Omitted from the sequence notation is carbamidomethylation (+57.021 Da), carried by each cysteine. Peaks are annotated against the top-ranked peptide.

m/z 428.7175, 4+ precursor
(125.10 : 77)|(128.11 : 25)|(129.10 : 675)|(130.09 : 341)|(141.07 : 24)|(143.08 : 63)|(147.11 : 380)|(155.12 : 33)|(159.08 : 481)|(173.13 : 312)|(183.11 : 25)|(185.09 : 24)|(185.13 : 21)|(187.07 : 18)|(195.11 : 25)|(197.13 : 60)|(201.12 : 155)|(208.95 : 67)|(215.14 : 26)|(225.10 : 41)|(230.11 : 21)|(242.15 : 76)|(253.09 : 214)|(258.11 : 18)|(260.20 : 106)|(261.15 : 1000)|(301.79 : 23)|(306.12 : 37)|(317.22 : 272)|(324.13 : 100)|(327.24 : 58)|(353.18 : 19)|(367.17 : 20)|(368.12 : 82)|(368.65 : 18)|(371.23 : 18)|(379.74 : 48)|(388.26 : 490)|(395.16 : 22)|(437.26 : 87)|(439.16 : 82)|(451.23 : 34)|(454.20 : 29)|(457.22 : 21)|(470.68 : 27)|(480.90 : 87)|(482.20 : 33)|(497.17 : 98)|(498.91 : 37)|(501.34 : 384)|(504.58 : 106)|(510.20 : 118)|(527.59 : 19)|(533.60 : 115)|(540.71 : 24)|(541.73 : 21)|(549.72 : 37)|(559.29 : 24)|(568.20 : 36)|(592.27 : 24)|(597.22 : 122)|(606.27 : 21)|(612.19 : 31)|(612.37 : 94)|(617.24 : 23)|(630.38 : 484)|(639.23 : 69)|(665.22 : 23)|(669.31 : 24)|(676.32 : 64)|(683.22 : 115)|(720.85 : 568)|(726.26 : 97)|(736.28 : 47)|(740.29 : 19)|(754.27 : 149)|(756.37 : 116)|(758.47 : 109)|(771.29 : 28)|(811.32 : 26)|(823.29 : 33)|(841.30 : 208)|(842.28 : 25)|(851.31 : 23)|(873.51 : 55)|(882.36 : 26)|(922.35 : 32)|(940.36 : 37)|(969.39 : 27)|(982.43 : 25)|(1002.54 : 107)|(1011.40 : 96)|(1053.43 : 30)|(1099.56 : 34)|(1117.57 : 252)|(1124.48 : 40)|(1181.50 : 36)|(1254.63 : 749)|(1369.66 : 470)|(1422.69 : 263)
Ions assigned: {"y(11)": 1254.63, "y(1)-H2O": 129.10, "y(13)++": 720.85, "y(4)": 388.26, "y(6)": 630.38, "SA internal": 159.08, "y(12)": 1369.66, "y(5)": 501.34, "y(1)": 147.11, "y(1)-NH3": 130.09, "a(2)": 173.13, "y(3)": 317.22, "y(13)-H2O": 1422.69, "y(10)": 1117.57, "DH internal": 253.09, "b(2)": 201.12, "y(14)++": 756.37, "y(15)+++": 533.60, "y(7)": 758.47, "y(9)": 1002.54, "y(14)+++": 504.58, "y(2)": 260.20, "ADH internal": 324.13, "DHDE internal": 497.17, "y(6)-H2O": 612.37, "y(8)++": 437.26, "y(13)+++": 480.90, "DHD internal": 368.12, "ADHD internal": 439.16, "IAG internal": 242.15, "y(12)-H2O++": 676.32, "AA internal": 143.08, "y(8)": 873.51, "y(7)++": 379.74, "DH-CO internal": 225.10, "y(10)-H2O": 1099.56, "b(2)-H2O": 183.11, "SA-H2O internal": 141.07, "y(10)++": 559.29, "AADH internal": 395.16, "SAA internal": 230.11, "y(12)+++": 457.22, "IA internal": 185.13, "b(11)++": 606.27, "AD internal": 187.07, "y(4)-NH3": 371.23, "AAD internal": 258.11}
Call: LSAADHDEDKEIAGLK - 0.99
Molecular formula: C72H118N20O28; Theoretical neutral mass: 1710.8424 Da; Precursor error: -0.9 ppm; Share of listed intensity explained: 71%; Backbone bonds with an ion: 15 of 15; Protein: Uncharacterized protein (SMACR_12071, A0A8S8ZY69); Protein positions: 1183-1198; Protein's organism: Sordaria macrospora; Neutral mass: 1710.841 Da

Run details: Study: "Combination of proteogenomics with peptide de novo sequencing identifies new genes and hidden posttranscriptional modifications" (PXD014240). The sample was taken from Sordaria macrospora. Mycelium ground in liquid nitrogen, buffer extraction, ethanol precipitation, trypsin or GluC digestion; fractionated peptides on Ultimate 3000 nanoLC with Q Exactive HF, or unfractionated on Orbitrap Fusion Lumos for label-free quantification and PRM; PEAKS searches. Conditions of this sample: strain: R19027 (wild type); genotype: wild type; genome: PRJNA391581; material: mycelium; time: 7 days; medium: BMM liquid medium; method: trypsin digestion, pH 8. The sample was digested using trypsin.